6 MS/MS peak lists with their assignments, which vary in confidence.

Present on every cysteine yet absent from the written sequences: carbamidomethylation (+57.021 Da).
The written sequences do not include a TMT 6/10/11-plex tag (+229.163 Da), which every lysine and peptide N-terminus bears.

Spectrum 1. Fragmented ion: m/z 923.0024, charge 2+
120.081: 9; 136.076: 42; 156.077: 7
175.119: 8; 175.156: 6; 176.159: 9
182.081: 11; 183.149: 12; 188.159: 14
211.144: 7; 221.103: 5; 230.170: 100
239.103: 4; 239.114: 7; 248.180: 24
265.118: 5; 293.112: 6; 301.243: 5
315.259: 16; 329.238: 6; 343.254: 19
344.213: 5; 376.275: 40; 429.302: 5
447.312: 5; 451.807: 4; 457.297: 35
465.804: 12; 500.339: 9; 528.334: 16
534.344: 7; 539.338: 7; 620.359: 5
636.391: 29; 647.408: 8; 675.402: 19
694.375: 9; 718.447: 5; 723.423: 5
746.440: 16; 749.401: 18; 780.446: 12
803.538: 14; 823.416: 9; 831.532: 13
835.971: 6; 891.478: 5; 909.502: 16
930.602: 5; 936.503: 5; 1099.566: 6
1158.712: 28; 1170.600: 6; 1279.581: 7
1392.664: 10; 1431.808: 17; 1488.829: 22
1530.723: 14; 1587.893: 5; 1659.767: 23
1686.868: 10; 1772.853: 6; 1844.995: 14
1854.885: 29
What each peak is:
120.081 immonium F
136.076 immonium Y
230.170 tag ion
315.259 a1
343.254 b1
376.275 y1
429.302 a2
447.312 y2
457.297 b2
500.339 a3
528.334 b3
534.344 y3
647.408 a4
675.402 b4
694.375 y4
718.447 a5
746.440 b5
823.416 y5
909.502 b6
936.503 y6
1099.566 y7
1170.600 y8
1844.995 parent
Assignment: INAFAYLECSAK [very strong]
Theoretical neutral mass: 1843.9908 Da; Bonds covered: 11 of 11

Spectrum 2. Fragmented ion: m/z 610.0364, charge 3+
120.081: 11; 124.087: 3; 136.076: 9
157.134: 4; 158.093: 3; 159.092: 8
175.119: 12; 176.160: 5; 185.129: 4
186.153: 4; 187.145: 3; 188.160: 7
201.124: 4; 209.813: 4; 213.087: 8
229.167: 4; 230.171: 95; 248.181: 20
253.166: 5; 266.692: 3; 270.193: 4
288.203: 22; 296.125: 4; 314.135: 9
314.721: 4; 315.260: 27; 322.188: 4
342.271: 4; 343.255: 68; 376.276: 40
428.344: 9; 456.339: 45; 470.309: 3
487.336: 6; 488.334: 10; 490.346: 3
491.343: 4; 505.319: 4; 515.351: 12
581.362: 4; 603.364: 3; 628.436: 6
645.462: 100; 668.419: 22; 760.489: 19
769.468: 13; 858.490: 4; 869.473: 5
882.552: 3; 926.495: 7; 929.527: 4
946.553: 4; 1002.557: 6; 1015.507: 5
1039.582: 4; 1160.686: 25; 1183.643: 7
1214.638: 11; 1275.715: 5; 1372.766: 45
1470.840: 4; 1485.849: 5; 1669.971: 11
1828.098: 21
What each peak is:
157.134 int. IA-CO
185.129 int. IA
213.087 int. PD
230.171 tag ion
266.692 y2 2+
270.193 int. IR
296.125 int. PDT-H2O
314.135 int. PDT
314.721 y3-NH3 2+
315.260 a1
343.255 b1
376.276 y1
428.344 a2
456.339 b2
515.351 y2-NH3
628.436 y3-NH3
645.462 y3
668.419 b4
760.489 y4
769.468 b5
858.490 y5-NH3
882.552 b6
929.527 y6-NH3
946.553 y6
1160.686 y8
1183.643 b9
1275.715 y9
1372.766 y10
1485.849 y11
1828.098 parent
Assignment: LIPDTIADDIRK [very strong]
Theoretical neutral mass: 1827.0871 Da; Bonds covered: 10 of 11

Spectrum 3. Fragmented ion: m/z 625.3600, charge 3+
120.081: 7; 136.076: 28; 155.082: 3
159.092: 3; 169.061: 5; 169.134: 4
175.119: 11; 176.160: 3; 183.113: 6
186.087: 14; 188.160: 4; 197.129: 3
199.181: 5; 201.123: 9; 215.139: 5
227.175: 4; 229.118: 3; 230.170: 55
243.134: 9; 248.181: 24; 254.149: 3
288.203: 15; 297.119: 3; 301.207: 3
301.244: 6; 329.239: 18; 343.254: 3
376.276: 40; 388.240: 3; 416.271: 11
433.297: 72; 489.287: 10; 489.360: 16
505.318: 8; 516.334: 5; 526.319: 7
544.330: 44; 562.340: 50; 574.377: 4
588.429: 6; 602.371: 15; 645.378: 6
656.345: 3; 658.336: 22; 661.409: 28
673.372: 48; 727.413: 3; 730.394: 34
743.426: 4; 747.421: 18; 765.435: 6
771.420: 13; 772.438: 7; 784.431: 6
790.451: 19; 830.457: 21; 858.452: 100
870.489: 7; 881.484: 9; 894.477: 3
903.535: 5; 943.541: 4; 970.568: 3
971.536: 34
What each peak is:
186.087 int. GQ
199.181 int. LL-CO
201.123 int. EV-CO
215.139 int. LE-CO
227.175 int. LL
229.118 int. EV
230.170 tag ion
243.134 int. LE
301.244 a1
329.239 b1
376.276 y1
416.271 b2
433.297 y2
516.334 a3
526.319 b3-H2O
544.330 b3
562.340 y3
645.378 a4
656.345 b4-NH3
661.409 y4
673.372 b4
730.394 b5
772.438 y5-H2O
790.451 y5
830.457 a6
858.452 b6
903.535 y6
943.541 a7
971.536 b7
Assignment: VSQEGQLLEVEGK [very strong]
Theoretical neutral mass: 1873.0562 Da; Bonds covered: 12 of 12

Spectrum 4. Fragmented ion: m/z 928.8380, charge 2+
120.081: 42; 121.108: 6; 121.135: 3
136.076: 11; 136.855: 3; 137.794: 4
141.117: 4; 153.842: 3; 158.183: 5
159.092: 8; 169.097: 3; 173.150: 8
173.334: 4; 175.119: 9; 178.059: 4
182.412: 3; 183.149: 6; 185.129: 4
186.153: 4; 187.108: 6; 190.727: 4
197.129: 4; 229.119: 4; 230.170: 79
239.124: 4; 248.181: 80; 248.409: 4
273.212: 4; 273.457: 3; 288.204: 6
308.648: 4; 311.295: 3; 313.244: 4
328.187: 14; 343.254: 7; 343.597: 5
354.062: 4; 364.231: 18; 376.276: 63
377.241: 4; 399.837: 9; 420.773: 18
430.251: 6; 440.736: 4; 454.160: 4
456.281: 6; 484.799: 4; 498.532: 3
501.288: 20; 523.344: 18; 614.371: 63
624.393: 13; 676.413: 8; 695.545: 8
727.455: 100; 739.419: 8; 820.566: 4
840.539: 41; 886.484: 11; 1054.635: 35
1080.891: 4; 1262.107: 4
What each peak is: no ion series assigned
Assignment: none found

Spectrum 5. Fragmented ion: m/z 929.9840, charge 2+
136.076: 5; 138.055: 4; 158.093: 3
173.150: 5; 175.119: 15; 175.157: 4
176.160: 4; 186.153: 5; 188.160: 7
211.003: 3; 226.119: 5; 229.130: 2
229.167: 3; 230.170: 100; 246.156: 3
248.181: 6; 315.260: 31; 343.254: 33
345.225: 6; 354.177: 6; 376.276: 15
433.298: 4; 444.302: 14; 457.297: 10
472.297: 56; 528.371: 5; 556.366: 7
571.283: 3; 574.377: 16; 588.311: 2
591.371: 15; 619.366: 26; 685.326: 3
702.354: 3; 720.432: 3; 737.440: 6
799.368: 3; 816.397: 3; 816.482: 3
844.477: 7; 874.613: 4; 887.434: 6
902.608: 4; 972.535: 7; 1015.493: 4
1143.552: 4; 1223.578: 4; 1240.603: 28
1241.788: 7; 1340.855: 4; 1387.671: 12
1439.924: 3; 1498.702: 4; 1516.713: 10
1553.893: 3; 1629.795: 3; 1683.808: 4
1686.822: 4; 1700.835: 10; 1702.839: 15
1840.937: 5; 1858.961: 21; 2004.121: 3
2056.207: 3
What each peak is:
158.093 y1-NH3
175.119 y1
226.119 int. PQ
229.130 y2-NH3
230.170 tag ion
246.156 y2
315.260 a1
343.254 b1
345.225 y3
354.177 int. PQQ
444.302 a2
472.297 b2
571.283 y5-NH3
588.311 y5
591.371 a3
619.366 b3
685.326 y6-NH3
702.354 y6
799.368 y7-NH3
816.397 y7
816.482 a5
844.477 b5
887.434 y8
972.535 b6
1015.493 y9
1143.552 y10
1223.578 y11-NH3
1240.603 y11
1387.671 y12
1498.702 y13-H2O
1516.713 y13
1858.961 parent
Assignment: IEFPQQANNNEVAR [very strong]
Theoretical neutral mass: 1857.9536 Da; Bonds covered: 12 of 13

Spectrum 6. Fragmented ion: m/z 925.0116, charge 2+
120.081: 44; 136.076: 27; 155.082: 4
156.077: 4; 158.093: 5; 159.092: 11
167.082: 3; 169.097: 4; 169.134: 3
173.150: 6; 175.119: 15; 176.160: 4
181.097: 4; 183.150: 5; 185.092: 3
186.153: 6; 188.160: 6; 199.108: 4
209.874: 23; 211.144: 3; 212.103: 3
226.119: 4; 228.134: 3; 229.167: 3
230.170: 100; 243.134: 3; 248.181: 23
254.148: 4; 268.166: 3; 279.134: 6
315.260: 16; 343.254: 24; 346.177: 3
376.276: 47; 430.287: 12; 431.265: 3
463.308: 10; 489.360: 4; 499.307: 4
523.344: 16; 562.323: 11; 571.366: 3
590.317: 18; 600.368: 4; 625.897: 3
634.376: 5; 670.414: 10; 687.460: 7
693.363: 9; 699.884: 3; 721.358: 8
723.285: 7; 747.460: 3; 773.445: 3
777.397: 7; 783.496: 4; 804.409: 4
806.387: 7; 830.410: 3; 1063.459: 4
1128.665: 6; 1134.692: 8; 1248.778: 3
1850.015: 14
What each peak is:
120.081 immonium F
230.170 tag ion
315.260 a1
343.254 b1
346.177 int. PTF
376.276 y1
430.287 b2
523.344 y2
562.323 a3
590.317 b3
670.414 y3
693.363 a4
721.358 b4
783.496 y4
1128.665 y7
Assignment: ISCMPTFLFFK [very strong]
Theoretical neutral mass: 1848.0084 Da; Bonds covered: 8 of 10

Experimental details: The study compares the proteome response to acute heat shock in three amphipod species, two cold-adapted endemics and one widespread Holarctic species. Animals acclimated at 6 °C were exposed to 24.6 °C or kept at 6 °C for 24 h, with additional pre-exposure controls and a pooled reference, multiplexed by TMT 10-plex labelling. The sample: organism: Eulimnogammarus verrucosus; material: whole body; mixed conditions: heat shock (24.6 °C, 24 h), control 6 °C before and after exposition, pooled reference. enzyme=trypsin. Spectrometer: Q Exactive. Multiply charged fragments may be listed at their singly charged m/z, since the data were charge-deconvoluted.